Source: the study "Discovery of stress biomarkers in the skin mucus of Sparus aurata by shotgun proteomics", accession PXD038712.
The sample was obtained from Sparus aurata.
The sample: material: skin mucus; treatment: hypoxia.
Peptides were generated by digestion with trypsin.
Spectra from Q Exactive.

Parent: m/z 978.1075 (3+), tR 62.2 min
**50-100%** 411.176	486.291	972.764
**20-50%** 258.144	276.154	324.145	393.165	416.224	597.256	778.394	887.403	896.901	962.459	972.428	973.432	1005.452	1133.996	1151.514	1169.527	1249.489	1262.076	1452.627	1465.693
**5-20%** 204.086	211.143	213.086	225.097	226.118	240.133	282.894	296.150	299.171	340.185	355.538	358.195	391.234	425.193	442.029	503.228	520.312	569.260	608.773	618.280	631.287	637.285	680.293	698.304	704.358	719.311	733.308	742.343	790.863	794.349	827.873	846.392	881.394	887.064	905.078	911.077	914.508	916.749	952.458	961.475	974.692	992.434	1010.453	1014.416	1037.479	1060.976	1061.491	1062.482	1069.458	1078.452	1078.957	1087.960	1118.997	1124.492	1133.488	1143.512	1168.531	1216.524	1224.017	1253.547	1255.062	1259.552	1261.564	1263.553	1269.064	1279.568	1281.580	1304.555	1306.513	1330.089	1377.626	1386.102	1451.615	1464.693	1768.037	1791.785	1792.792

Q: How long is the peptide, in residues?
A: It has 25 residues.

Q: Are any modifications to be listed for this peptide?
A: None.

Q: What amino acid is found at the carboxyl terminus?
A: Lysine, symbol K.

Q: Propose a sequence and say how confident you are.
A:
- WSHWTNSNKPDKGDQNSGDYEPIEK (prob. 0.99)

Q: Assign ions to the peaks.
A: y2 = 276.154, y4 = 486.291, y6 = 778.394, y9 = 1037.479, y10 = 1151.514, y11 = 1279.568, y13 = 1451.615, y16 = 1791.785, y19^2 = 1060.976, y21^2 = 1168.531, y22^2 = 1261.564, y23^2 = 1330.089, y23^3 = 887.064, b3 = 411.176, b4 = 597.256, b5 = 698.304, b21^2 = 1224.017, y2-H2O = 258.144, y5-H2O^2 = 299.171, y10-H2O = 1133.488, y11-H2O^2 = 631.287, y16-H2O^2 = 887.403, b3-H2O = 393.165, b5-H2O = 680.293, b6-H2O = 794.349, b9-NH3 = 1124.492, b12-NH3 = 1464.693, b19-NH3^2 = 1069.458, b22-H2O^2 = 1263.553, a4 = 569.260, prec-NH3^3 = 972.428, EPI internal = 340.185, HWT internal = 425.193, prec-NH3^3+i = 972.764, y22^2+i = 1262.076, y16+i = 1792.792